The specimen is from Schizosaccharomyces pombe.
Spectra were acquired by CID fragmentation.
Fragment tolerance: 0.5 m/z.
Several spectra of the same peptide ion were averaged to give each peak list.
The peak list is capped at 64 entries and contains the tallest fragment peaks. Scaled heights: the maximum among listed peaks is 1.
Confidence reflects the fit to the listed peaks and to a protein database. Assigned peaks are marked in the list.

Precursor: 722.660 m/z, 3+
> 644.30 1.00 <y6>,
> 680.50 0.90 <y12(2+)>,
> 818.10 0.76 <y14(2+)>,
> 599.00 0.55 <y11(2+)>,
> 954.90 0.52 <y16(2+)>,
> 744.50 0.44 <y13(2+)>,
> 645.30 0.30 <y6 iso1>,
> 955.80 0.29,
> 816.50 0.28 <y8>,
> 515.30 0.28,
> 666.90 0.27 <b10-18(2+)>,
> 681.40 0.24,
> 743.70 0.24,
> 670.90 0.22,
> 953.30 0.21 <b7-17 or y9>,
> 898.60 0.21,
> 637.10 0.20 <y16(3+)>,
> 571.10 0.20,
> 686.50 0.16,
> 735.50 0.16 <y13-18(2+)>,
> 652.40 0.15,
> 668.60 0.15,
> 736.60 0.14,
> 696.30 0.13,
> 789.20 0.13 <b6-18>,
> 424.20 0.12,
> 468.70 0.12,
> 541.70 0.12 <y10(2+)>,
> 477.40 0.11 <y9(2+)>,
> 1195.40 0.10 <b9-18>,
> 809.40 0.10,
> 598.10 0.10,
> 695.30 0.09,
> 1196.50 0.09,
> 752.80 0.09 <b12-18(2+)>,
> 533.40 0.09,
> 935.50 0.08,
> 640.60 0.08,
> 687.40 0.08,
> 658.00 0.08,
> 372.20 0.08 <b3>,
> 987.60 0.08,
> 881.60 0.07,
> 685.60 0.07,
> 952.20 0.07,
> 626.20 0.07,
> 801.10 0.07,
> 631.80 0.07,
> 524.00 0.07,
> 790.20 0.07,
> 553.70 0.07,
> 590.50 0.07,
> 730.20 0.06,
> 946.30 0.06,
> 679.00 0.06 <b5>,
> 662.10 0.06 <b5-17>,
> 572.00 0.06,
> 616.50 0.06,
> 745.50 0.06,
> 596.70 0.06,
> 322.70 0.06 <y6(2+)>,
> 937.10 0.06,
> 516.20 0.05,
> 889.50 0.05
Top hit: QENC[+57.0215]FQYNEHTAPTTVAR
P(correct): 99%
Calculated mass: 2164.9596 Da; Matched intensity: 57%; Backbone bonds with an ion: 10 of 17; Species: Schizosaccharomyces pombe; Residues the ladder does not order: Q1-E2, T11-A12, P13-R18